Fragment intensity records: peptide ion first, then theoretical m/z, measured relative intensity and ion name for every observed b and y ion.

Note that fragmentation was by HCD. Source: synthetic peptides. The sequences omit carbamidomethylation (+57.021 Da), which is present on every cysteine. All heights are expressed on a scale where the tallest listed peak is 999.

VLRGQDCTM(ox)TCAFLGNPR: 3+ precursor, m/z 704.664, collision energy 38
175.119 617 y_1
272.172 703 y_2
335.188 95 b_6²⁺
369.261 95 b_3
386.215 121 y_3
443.236 944 y_4
554.341 131 b_5
556.320 904 y_5
669.368 903 b_6
703.389 999 y_6
774.426 853 y_7
829.398 248 b_7
930.446 278 b_8
934.456 537 y_8
1035.504 435 y_9
1077.482 95 b_9

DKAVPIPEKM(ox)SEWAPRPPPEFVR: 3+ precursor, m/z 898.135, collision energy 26
175.119 47 y_1
244.129 57 b_2
315.166 97 b_3
414.235 369 b_4
421.256 22 y_3
624.372 67 b_6
676.367 76 y_11²⁺
921.970 31 y_15²⁺
1035.017 236 y_17²⁺
1091.559 36 y_18²⁺
1140.086 999 y_19²⁺
1189.620 49 y_20²⁺
1225.138 28 y_21²⁺

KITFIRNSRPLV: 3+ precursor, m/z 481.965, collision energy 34
118.086 15 y_1
231.170 6 y_2
242.186 16 b_2
328.223 34 y_3
343.234 3 b_3
380.247 2 b_6²⁺
421.254 6 y_7²⁺
437.269 5 b_7²⁺
477.796 19 y_8²⁺
480.785 4 b_8²⁺
484.324 5 y_4
490.302 5 b_4
551.330 69 y_9²⁺
558.835 1 b_9²⁺
571.356 13 y_5
601.854 999 y_10²⁺
607.362 3 b_10²⁺
658.396 845 y_11²⁺
685.399 26 y_6